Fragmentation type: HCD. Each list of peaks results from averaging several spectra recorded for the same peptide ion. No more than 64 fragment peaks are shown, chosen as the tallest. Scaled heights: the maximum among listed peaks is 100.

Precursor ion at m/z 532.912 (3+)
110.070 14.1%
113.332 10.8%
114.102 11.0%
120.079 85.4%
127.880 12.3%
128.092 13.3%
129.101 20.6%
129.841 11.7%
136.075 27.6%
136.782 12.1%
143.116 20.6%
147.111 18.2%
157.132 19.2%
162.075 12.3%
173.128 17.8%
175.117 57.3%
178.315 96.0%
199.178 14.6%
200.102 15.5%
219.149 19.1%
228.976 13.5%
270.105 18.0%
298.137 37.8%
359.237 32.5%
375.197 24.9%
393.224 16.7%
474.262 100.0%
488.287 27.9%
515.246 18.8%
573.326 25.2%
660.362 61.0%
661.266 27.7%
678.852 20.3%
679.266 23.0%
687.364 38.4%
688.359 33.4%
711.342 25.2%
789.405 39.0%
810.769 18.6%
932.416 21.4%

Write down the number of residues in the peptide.
Its length is 14 residues.

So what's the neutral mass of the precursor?
1595.714 Da, calculated as (m/z − 1.00728) × 3.

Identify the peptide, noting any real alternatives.
M[+15.9949]SPEAFEESVDAIR
Confidence in the match: 0.99

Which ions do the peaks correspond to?
120.08 = immonium F, 175.12 = y1, 298.14 = internal PEA, 359.24 = y3, 474.26 = y4, 573.33 = y5, 660.36 = y6, 661.27 = b6-H2O, 679.27 = b6, 789.41 = y7

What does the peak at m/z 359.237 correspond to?
At m/z 359.237 the ion is y3, which denotes the last 3 residues (AIR), charge 1+.

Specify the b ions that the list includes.
b6.

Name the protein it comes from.
Uncharacterized protein YecA (yecA, P0AD05), residues 159 to 172.

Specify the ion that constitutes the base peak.
Ion y4 is the peak at m/z 474.262: the last 4 residues (DAIR), charge 1+.